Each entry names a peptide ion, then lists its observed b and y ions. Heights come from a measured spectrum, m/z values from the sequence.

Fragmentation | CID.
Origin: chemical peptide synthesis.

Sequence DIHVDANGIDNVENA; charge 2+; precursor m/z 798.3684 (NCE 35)
{229.118, 4} "b2"
{333.140, 93} "y3"
{366.177, 27} "b3"
{383.180, 4} "b7²⁺"
{432.209, 36} "y4"
{465.246, 29} "b4"
{468.233, 7} "b9²⁺"
{546.252, 41} "y5"
{580.273, 52} "b5"
{582.768, 19} "b11²⁺"
{632.302, 166} "b12²⁺"
{651.310, 106} "b6"
{661.279, 189} "y6"
{684.313, 38} "y13²⁺"
{696.823, 367} "b13²⁺"
{740.855, 75} "y14²⁺"
{753.845, 1000} "b14²⁺"
{765.353, 208} "b7"
{774.363, 27} "y7"
{822.374, 37} "b8"
{831.384, 97} "y8"
{935.458, 432} "b9"
{945.427, 95} "y9"
{1016.464, 44} "y10"
{1050.485, 128} "b10"
{1131.491, 20} "y11"
{1164.528, 124} "b11"
{1230.560, 20} "y12"
{1263.596, 458} "b12"
{1367.619, 6} "y13"
{1392.639, 309} "b13"

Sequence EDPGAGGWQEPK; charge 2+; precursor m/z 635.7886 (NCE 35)
{244.166, 39} "y2"
{245.077, 8} "b2"
{342.130, 1} "b3"
{373.208, 20} "y3"
{399.151, 4} "b4"
{401.198, 3} "y7²⁺"
{436.717, 1} "y8²⁺"
{465.227, 1} "y9²⁺"
{470.188, 35} "b5"
{501.267, 23} "y4"
{513.754, 1000} "y10²⁺"
{527.210, 9} "b6"
{571.267, 5} "y11²⁺"
{584.231, 4} "b7"
{687.346, 15} "y5"
{744.367, 35} "y6"
{770.310, 7} "b8"
{801.389, 146} "y7"
{872.426, 18} "y8"
{898.369, 8} "b9"
{929.448, 14} "y9"
{1026.500, 24} "y10"
{1027.412, 36} "b10"
{1124.464, 1} "b11"
{1141.527, 1} "y11"

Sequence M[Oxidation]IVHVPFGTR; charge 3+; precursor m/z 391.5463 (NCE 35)
{167.098, 3} "y3²⁺"
{175.119, 5} "y1"
{240.632, 3} "y4²⁺"
{261.127, 27} "b2"
{276.167, 10} "y2"
{289.158, 1000} "y5²⁺"
{298.665, 111} "b5²⁺"
{333.188, 130} "y3"
{338.692, 72} "y6²⁺"
{347.191, 22} "b6²⁺"
{360.195, 11} "b3"
{407.222, 47} "y7²⁺"
{420.725, 25} "b7²⁺"
{449.236, 6} "b8²⁺"
{456.756, 199} "y8²⁺"
{480.257, 92} "y4"
{497.254, 144} "b4"
{513.298, 53} "y9²⁺"
{577.309, 252} "y5"
{596.323, 229} "b5"
{676.378, 10} "y6"
{693.375, 1} "b6"
{813.437, 1} "y7"
{840.444, 1} "b7"
{912.505, 1} "y8"

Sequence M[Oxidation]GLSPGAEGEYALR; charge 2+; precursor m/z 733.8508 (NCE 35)
{205.064, 2} "b2"
{288.203, 14} "y2"
{318.148, 120} "b3"
{359.240, 25} "y3"
{405.180, 146} "b4"
{419.209, 1} "y7²⁺"
{454.727, 1} "y8²⁺"
{483.238, 1} "y9²⁺"
{502.233, 5} "b5"
{522.303, 43} "y4"
{531.764, 120} "y10²⁺"
{559.254, 6} "b6"
{575.280, 72} "y11²⁺"
{630.292, 30} "b7"
{631.822, 11} "y12²⁺"
{651.346, 11} "y5"
{660.333, 2} "y13²⁺"
{708.367, 95} "y6"
{759.334, 32} "b8"
{816.356, 4} "b9"
{837.410, 82} "y7"
{908.447, 29} "y8"
{945.398, 30} "b10"
{965.469, 59} "y9"
{1062.521, 1000} "y10"
{1108.462, 17} "b11"
{1149.553, 414} "y11"
{1179.499, 16} "b12"
{1262.638, 12} "y12"
{1292.583, 27} "b13"
{1319.659, 4} "y13"

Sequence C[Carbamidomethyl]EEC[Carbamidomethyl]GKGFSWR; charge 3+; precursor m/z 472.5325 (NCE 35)
{175.119, 51} "y1"
{181.103, 51} "y2²⁺"
{224.619, 8} "y3²⁺"
{290.081, 202} "b2"
{298.153, 18} "y4²⁺"
{361.198, 93} "y2"
{382.639, 41} "b6²⁺"
{390.711, 35} "y6²⁺"
{419.123, 451} "b3"
{419.222, 451} "y7²⁺"
{448.230, 400} "y3"
{499.237, 607} "y8²⁺"
{528.200, 30} "b9²⁺"
{563.759, 1000} "y9²⁺"
{579.154, 47} "b4"
{595.299, 124} "y4"
{621.239, 92} "b10²⁺"
{628.280, 487} "y10²⁺"
{652.320, 495} "y5"
{764.270, 42} "b6"
{780.415, 36} "y6"
{821.292, 5} "b7"
{837.437, 16} "y7"
{968.360, 3} "b8"

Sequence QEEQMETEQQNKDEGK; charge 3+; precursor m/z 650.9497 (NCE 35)
{204.134, 84} "y2"
{258.108, 64} "b2"
{288.653, 5} "y5²⁺"
{333.177, 141} "y3"
{345.674, 20} "y6²⁺"
{387.151, 44} "b3"
{409.704, 36} "y7²⁺"
{448.204, 39} "y4"
{473.733, 135} "y8²⁺"
{515.210, 5} "b4"
{538.254, 163} "y9²⁺"
{576.299, 14} "y5"
{588.778, 672} "y10²⁺"
{646.250, 73} "b5"
{653.299, 12} "y11²⁺"
{690.342, 37} "y6"
{718.820, 1000} "y12²⁺"
{752.323, 15} "b12²⁺"
{775.293, 28} "b6"
{782.849, 356} "y13²⁺"
{809.836, 83} "b13²⁺"
{818.400, 24} "y7"
{847.370, 377} "y14²⁺"
{874.357, 64} "b14²⁺"
{876.340, 11} "b7"
{902.868, 65} "b15²⁺"
{911.892, 48} "y15²⁺"
{946.459, 8} "y8"
{1005.383, 2} "b8"
{1075.501, 6} "y9"
{1133.442, 1} "b9"
{1176.549, 6} "y10"
{1261.500, 1} "b10"

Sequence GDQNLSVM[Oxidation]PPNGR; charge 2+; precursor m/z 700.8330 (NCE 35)
{232.140, 20} "y2"
{301.114, 19} "b3"
{344.166, 6} "y6²⁺"
{346.183, 3} "y3"
{415.157, 30} "b4"
{443.236, 18} "y4"
{528.241, 190} "b5"
{540.289, 1000} "y5"
{615.273, 81} "b6"
{672.322, 75} "y12²⁺"
{687.324, 412} "y6"
{714.342, 100} "b7"
{786.393, 161} "y7"
{861.377, 423} "b8"
{873.425, 502} "y8"
{958.430, 17} "b9"
{986.509, 44} "y9"
{1055.483, 10} "b10"
{1100.552, 33} "y10"
{1226.547, 12} "b12"
{1228.610, 3} "y11"

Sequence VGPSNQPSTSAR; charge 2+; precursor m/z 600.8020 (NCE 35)
{175.119, 4} "y1"
{246.156, 8} "y2"
{254.150, 2} "b3"
{309.664, 1} "y6²⁺"
{333.188, 27} "y3"
{341.182, 7} "b4"
{373.693, 1} "y7²⁺"
{430.715, 5} "y8²⁺"
{434.236, 21} "y4"
{455.225, 37} "b5"
{474.231, 4} "y9²⁺"
{521.268, 24} "y5"
{522.757, 1000} "y10²⁺"
{551.268, 277} "y11²⁺"
{583.283, 106} "b6"
{618.321, 664} "y6"
{680.336, 3} "b7"
{746.379, 128} "y7"
{767.368, 3} "b8"
{860.422, 83} "y8"
{868.416, 7} "b9"
{947.454, 34} "y9"
{955.448, 3} "b10"
{1026.485, 7} "b11"
{1044.507, 12} "y10"
{1101.528, 4} "y11"